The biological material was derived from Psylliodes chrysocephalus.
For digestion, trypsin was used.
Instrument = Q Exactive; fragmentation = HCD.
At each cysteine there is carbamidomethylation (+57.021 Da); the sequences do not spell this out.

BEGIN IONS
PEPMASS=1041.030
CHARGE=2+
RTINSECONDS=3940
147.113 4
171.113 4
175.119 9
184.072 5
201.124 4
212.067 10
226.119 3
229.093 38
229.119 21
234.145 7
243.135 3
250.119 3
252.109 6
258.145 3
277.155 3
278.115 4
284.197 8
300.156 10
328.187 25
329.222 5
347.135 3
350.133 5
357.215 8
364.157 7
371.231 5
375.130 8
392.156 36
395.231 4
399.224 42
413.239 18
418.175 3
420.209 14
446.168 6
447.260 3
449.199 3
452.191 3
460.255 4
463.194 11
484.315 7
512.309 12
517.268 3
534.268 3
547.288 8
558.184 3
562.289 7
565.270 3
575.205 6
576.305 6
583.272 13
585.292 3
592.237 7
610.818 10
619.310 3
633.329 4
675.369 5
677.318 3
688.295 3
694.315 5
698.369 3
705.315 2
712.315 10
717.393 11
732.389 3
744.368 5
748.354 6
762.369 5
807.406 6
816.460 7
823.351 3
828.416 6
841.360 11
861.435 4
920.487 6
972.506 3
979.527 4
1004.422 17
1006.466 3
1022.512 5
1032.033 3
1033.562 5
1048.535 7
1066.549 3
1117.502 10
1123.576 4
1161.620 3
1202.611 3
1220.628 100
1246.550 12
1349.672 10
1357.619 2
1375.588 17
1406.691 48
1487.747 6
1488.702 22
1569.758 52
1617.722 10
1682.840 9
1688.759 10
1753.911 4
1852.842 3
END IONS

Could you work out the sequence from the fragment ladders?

Neutral precursor mass: 2080.045 Da, from m/z 1041.030 at charge 2+.

We read the y series from the C-terminus, starting from water plus a proton (19.018):
y1 175.119: +156.101 = R
y? 460.255: +285.136 = a gap that fits E + R, or V + W (order open)
y? 547.288: +87.033 = S
y? 717.393: +170.105 = a gap that fits A + V, or G + L/I (order open)
y? 816.460: +99.067 = V
y? 979.527: +163.067 = Y
y? 1066.549: +87.022 = S
y? 1123.576: +57.027 = G
y? 1220.628: +97.052 = P
y? 1349.672: +129.044 = E
y? 1406.691: +57.019 = G
y? 1569.758: +163.067 = Y
y? 1682.840: +113.082 = L/I
Intact peptide (MH+) less the final y ion: 398.21 = an unassigned stretch

b ions in order from the N-terminus, measured from a proton (1.007):
b2 229.119: +228.112 = a gap that fits D + L/I, or E + V, or M + P (order open)
b3 328.187: +99.068 = V
b4 399.224: +71.037 = A
b5 512.309: +113.085 = L/I
b6 675.369: +163.060 = Y
b7 732.389: +57.020 = G
b8 861.435: +129.046 = E

The steps fix <gap 228.112>VALYGEPGSYV<gap 170.105>S<gap 285.136>R, where a mass stands for residues that they leave open. L is written for L/I.

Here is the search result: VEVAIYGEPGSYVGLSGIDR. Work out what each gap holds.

228.112 = VE (calculated 228.111)
170.105 = GL (calculated 170.106)
285.136 = GID (calculated 285.132)
Total: 2080.048 Da calculated, 2080.045 Da from the precursor.

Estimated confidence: high
Ions assigned: 171.113 (int VA); 175.119 (y1+); 201.124 (a2+); 229.119 (b2+); 258.145 (int GLS); 277.155 (int IY); 284.197 (int VAI); 300.156 (int EVA); 328.187 (b3+); 350.133 (int YGE); 357.215 (int VGLS); 371.231 (a4+); 399.224 (b4+); 413.239 (int EVAI); 447.260 (int VAIY); 460.255 (y4+); 484.315 (a5+); 512.309 (b5+); 547.288 (y5+); 562.289 (y11++); 610.818 (y12++); 675.369 (b6+); 717.393 (y7+); 732.389 (b7+); 816.460 (y8+); 861.435 (b8+); 979.527 (y9+); 1032.033 (parent-H2O++); 1048.535 (y10-H2O+); 1066.549 (y10+); 1123.576 (y11+); 1202.611 (y12-H2O+); 1220.628 (y12+); 1349.672 (y13+); 1406.691 (y14+); 1569.758 (y15+); 1682.840 (y16+)